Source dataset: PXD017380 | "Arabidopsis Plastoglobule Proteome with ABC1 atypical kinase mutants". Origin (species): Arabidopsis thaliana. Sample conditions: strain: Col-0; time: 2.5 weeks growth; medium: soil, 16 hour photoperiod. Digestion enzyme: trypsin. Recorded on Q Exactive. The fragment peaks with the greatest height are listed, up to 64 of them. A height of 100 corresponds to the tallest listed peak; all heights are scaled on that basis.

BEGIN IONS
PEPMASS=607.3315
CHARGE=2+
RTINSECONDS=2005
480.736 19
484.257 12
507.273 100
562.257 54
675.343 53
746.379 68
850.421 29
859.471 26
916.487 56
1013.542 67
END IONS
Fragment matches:
y10^2+: 507.273
y5: 562.257
y6: 675.343
y7: 746.379
y8: 859.471
y9: 916.487
y10: 1013.542
Proposed peptide: SLPGLAISQDGR
Confidence: high, 99%
Next best: none in contention
Elemental formula: C51H88N16O18; Calculated mass: 1212.6463 Da; Precursor error: +1.8 ppm; Bond coverage: 6 of 11; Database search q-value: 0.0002; Residues the ladder does not order: S1-L2, S8-R12